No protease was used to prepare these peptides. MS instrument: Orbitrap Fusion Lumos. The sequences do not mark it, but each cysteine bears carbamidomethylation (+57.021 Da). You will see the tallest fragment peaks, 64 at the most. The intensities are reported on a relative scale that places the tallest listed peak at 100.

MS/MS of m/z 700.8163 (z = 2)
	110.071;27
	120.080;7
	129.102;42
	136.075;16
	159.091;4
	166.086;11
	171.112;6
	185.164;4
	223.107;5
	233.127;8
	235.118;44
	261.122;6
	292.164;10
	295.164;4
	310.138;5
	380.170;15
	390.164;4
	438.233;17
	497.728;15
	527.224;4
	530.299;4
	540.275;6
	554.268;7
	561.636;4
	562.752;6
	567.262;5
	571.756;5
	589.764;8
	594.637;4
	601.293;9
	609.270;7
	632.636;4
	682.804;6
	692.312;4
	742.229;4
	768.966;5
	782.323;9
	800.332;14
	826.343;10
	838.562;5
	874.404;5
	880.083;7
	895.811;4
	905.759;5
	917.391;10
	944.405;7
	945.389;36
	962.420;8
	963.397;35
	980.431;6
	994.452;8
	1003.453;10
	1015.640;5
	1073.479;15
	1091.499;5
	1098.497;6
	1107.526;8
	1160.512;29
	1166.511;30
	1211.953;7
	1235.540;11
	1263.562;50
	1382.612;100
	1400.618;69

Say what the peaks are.
110.071: imm H, 120.080: imm F, 136.075: imm Y, 159.091: imm W, 166.086: y1, 223.107: y2, 233.127: internal PY-CO, 235.118: b2, 261.122: internal PY, 292.164: internal YK, 310.138: y3, 380.170: b3-H2O, 390.164: internal PYE, 438.233: y4, 527.224: b4, 589.764: b9(2+), 601.293: y5, 609.270: b10-H2O(2+), 782.323: b6-H2O, 800.332: b6, 826.343: internal PYESWY, 874.404: y7, 945.389: b7-H2O, 963.397: b7, 1003.453: y8, 1073.479: b8-H2O, 1091.499: b8, 1160.512: b9-H2O, 1166.511: y9, 1235.540: b10, 1263.562: y10, 1400.618: parent

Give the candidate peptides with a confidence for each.
HPYESWYKSGF (very strong, 99%)

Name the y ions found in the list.
y1, y2, y3, y4, y5, y7, y8, y9 and y10.

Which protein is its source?
Transcription factor Sp9 (SP9, P0CG40, Homo sapiens), residues 153 to 163.